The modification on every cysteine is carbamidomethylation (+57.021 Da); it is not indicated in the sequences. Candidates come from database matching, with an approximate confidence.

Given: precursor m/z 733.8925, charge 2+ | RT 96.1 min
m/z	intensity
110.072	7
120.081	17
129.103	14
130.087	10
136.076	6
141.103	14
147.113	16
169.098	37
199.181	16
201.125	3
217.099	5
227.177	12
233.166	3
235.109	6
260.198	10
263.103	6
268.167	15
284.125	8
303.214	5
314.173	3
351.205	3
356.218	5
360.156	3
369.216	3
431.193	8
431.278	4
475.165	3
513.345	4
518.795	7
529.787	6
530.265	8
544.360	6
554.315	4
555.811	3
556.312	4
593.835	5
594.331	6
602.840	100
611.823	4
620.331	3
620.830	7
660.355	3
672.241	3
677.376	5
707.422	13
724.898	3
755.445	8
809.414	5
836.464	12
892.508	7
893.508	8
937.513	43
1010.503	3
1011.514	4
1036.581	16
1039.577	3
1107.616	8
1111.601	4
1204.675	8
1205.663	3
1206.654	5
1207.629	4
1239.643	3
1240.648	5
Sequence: FDPAVTEYIQRK
ID confidence: high, 99%
Could also be: none close
PTMs: none | Formula: C67H103N17O20 | Bonds covered: 11 of 11 | From protein: Fructose-1,6-bisphosphatase 1 (FBP1, P09467) | Residues: 220-231 | Organism: Homo sapiens | Neutral mass: 1465.770 Da | Residues the ladder does not order: none
Peaks accounted for: 120.08 (F immonium); 129.10 (y1-H2O); 130.09 (y1-NH3); 136.08 (Y immonium); 141.10 (int(PA-CO)); 147.11 (y1); 169.10 (int(PA)); 201.13 (int(VT)); 235.11 (a2); 263.10 (b2); 268.17 (int(PAV)); 284.13 (int(DPA)); 303.21 (y2); 360.16 (b3); 369.22 (int(PAVT)); 431.19 (b4); 431.28 (y3); 518.80 (y8++); 530.27 (b5); 544.36 (y4); 554.32 (y9++); 593.84 (y10-H2O++); 594.33 (y10-NH3++); 602.84 (y10++); 660.36 (y11++); 707.42 (y5); 836.46 (y6); 937.51 (y7); 1036.58 (y8); 1107.62 (y9); 1204.68 (y10)

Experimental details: This one is from Homo sapiens. Sample details: method: Q Exactive, LC-MS/MS. Ion dissociation was performed by HCD.